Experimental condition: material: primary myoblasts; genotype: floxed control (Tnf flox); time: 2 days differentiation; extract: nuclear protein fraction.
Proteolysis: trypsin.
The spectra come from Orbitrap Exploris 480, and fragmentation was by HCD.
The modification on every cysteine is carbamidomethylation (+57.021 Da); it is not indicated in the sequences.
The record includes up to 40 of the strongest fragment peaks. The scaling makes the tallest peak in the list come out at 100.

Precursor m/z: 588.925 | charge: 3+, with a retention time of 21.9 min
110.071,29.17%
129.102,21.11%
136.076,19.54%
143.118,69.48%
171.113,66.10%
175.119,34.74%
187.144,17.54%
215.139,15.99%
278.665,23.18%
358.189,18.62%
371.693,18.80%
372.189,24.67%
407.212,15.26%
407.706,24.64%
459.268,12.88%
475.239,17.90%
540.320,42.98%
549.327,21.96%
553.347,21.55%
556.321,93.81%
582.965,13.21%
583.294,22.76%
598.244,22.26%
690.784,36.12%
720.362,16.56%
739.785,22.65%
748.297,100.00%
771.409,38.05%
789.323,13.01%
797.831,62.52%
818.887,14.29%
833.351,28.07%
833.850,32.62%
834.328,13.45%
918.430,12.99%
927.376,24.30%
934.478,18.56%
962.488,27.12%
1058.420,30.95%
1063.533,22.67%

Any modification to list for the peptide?
Yes, this peptide has deamidation on N4.

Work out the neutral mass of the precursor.
Result 1763.753 Da; calc: (m/z − 1.00728) × 3.

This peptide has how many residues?
Peptide length = 14 residues.

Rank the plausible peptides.
#1 VAVN[Deamidated]GQHMCEYYHR: almost certain

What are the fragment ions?
imm. H 110.07; imm. Y 136.08; a2 143.12; b2 171.11; y1 175.12; y3 475.24; y8++ 598.24; y10++ 690.78; y11-NH3++ 739.79; y11++ 748.30; y12-NH3++ 789.32; y12++ 797.83; y13++ 833.35; y13++ 13C 833.85; y6 927.38; y7 1058.42

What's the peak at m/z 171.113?
m/z: 171.113 | Ion: b2 | Description: the first 2 residues (VA), charge 1+